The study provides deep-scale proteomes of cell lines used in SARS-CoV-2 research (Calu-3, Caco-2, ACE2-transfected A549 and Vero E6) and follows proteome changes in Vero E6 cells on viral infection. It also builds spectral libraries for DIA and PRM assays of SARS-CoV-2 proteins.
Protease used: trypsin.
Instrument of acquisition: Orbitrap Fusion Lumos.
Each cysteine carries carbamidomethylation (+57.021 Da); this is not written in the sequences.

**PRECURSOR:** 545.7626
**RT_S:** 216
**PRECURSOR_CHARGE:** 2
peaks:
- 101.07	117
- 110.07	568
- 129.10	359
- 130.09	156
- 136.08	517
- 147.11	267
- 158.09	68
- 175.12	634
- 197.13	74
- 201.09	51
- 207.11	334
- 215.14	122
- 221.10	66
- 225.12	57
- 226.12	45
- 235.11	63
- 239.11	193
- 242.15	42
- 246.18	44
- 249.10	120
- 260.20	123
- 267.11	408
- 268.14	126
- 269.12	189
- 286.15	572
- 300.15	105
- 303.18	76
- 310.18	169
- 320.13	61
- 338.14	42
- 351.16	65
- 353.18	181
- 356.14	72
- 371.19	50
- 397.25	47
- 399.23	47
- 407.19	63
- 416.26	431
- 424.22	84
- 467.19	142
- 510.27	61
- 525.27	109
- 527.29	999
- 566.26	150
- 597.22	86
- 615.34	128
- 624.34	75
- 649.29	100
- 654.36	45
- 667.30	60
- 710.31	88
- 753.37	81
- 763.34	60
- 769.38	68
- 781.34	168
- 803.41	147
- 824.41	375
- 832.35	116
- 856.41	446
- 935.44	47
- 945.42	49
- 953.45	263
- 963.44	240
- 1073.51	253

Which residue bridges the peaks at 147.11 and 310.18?
The interval measures 163.07 and matches tyrosine (Y), residue mass 163.06.

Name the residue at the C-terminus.
K, that is, lysine.

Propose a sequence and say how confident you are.
1. HEAEVTNYK (prob. 0.99)

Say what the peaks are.
110.07,H immonium
129.10,y(1)-H2O
130.09,y(1)-NH3
136.08,Y immonium
147.11,y(1)
239.11,a(2)
249.10,b(2)-H2O
267.11,b(2)
300.15,internal AEV
310.18,y(2)
320.13,b(3)-H2O
338.14,b(3)
407.19,y(3)-NH3
424.22,y(3)
467.19,b(4)
525.27,y(4)
566.26,b(5)
624.34,y(5)
649.29,b(6)-H2O
667.30,b(6)
753.37,y(6)
763.34,b(7)-H2O
781.34,b(7)
824.41,y(7)
935.44,y(8)-H2O
953.45,y(8)

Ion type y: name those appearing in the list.
y1, y2, y3, y4, y5, y6, y7 and y8.

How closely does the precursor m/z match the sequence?
The error is +1.4 ppm, given a calculated m/z of 545.7618.

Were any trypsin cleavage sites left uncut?
No site was missed.

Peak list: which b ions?
b2, b3, b4, b5, b6 and b7.